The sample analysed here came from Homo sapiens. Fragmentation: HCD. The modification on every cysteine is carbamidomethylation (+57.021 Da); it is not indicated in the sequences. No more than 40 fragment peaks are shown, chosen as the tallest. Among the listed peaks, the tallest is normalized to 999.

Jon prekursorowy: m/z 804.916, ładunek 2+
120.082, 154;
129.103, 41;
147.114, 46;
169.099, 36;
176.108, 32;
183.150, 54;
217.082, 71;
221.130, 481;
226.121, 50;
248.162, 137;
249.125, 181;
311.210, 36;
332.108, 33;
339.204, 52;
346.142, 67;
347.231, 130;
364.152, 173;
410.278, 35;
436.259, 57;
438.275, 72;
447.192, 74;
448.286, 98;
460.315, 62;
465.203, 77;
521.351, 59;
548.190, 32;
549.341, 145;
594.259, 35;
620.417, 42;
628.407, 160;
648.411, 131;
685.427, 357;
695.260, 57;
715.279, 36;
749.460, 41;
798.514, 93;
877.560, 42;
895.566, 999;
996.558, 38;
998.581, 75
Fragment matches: immonium F = 120.082, y1-H2O = 129.103, y1 = 147.114, int(PA) = 169.099, int(DT) = 217.082, int(TF-CO) = 221.130, int(GPA) = 226.121, y2 = 248.162, int(TF) = 249.125, int(LGPA) = 339.204, int(DTF-H2O) = 346.142, y3 = 347.231, int(DTF) = 364.152, int(PLGPA) = 436.259, y9^2 = 448.286, y4 = 460.315, int(PLGPAL) = 549.341, y6 = 628.407, y7 = 685.427, y8 = 798.514, y9-H2O = 877.560, y9 = 895.566
Putative IDs:
1) (carb)-FDTFCPLGPALVTK (prob. 99%)
Mods: carbamylation on the N-terminus; Formula: C74H113N17O21S; Monoisotopic mass: 1607.8018 Da; Explained intensity: 79%; Bond coverage: 8 of 13; Order not shown by the fragments: F1-C5, P9-A10